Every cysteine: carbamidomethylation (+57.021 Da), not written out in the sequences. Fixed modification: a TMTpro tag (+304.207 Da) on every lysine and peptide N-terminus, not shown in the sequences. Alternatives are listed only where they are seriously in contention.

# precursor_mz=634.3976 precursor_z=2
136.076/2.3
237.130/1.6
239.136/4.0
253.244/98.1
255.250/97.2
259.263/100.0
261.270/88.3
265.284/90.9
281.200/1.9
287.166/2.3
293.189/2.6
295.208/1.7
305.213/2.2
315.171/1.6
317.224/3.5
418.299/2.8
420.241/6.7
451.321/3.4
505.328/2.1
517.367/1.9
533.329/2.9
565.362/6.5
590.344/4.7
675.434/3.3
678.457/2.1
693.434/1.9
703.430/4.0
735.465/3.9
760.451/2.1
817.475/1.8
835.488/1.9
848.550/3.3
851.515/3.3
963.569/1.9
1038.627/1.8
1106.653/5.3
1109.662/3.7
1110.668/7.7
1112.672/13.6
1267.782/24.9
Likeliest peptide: DLGLGGK
Assignment confidence: 0.90
Elemental formula: C44[13C]14H100N10[15N]4O16; Precursor error: +1.1 ppm; Share of listed intensity explained: 12%; Backbone bonds with an ion: 6 of 6; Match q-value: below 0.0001; Observed mass: 1266.781 Da
Annotated peaks: 1267.78 prec; 420.24 b1; 565.36 y3; 590.34 b3; 703.43 b4; 735.47 y5; 451.32 y1; 675.43 a4; 848.55 y6; 533.33 b2; 305.21 cleaved tag; 760.45 b5; 678.46 y4; 505.33 a2; 817.48 b6

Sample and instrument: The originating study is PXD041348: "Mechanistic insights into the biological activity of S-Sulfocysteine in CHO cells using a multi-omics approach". This one is from Cricetulus griseus. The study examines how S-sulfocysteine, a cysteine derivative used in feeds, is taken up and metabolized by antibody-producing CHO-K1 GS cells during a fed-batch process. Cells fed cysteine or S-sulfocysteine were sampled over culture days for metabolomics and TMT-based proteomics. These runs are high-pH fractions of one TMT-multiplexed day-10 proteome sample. The enzyme used for digestion was trypsin. The mass spectrometer was timsTOF Pro.